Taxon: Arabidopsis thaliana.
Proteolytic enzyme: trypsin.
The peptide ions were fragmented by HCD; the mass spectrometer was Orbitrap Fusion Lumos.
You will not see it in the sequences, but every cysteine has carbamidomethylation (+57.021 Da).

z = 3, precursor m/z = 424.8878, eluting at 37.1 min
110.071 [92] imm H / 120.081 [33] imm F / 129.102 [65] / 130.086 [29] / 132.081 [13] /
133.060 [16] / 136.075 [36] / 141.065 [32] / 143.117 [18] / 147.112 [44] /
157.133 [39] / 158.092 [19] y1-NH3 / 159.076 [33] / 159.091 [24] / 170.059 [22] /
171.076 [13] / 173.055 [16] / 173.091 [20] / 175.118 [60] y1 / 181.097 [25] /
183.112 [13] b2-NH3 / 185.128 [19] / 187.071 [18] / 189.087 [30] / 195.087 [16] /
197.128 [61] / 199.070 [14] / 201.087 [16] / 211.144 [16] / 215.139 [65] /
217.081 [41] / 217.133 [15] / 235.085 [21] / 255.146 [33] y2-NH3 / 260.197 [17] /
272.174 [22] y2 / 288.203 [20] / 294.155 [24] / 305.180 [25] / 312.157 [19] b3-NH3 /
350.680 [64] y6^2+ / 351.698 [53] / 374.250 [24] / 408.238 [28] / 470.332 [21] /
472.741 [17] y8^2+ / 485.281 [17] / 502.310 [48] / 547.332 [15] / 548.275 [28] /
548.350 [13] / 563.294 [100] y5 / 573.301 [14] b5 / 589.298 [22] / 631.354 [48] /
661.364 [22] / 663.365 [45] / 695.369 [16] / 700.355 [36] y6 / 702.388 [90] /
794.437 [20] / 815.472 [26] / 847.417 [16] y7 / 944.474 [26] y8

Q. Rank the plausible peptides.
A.
  KAEPFHGSFPR, 0.99

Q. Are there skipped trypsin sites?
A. The chain stayed uncut after K1, which makes 1.